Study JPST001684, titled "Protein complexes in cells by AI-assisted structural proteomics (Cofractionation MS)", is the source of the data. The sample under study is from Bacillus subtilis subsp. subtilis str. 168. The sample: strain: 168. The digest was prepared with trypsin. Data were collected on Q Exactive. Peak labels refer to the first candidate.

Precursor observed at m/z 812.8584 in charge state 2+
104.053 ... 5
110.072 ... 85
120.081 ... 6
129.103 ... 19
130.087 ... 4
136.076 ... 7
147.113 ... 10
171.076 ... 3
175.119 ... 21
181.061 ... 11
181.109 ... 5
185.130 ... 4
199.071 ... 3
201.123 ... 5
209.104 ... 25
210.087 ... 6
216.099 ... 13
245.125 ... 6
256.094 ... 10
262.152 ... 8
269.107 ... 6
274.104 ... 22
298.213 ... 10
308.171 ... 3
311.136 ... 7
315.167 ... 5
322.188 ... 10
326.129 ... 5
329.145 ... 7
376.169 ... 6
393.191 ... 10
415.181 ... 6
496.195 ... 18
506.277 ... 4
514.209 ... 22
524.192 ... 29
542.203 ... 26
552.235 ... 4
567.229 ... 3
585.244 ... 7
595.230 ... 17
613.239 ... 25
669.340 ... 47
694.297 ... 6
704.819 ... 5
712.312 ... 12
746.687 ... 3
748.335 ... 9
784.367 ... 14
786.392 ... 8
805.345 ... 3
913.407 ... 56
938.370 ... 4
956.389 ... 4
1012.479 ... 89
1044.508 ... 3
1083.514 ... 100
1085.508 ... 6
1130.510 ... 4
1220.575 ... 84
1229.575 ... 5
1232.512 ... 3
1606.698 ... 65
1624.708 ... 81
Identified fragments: immonium M = 104.053; immonium H = 110.072; immonium Y = 136.076; y_1 = 175.119; int. HA-28 = 181.109; b_2-18 = 199.071; int. HA = 209.104; y_2-17 = 245.125; b_3-18 = 256.094; y_2 = 262.152; int. MH = 269.107; b_3 = 274.104; int. HAV = 308.171; int. GMH = 326.129; y_3-17 = 376.169; y_3 = 393.191; int. AVED = 415.181; y_4 = 506.277; a_5 = 514.209; b_5-18 = 524.192; b_5 = 542.203; a_6 = 585.244; b_6-18 = 595.230; b_6 = 613.239; y_5 = 669.340; b_7-18 = 694.297; y_12^2+ = 704.819; b_7 = 712.312; y_13^2+ = 748.335; y_6 = 784.367; y_7 = 913.407; b_9-18 = 938.370; b_9 = 956.389; y_8 = 1012.479; y_9 = 1083.514; y_10 = 1220.575; precursor = 1624.708
Proposed peptide: ESGMHAVEDYIMSR (0.99)
Chemical formula: C67H105N19O24S2
Monoisotopic mass: 1623.7021 Da
Error: +0.1 ppm
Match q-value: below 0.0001
Taxon: Bacillus subtilis
Measured neutral mass: 1623.702 Da
Order taken from the database: none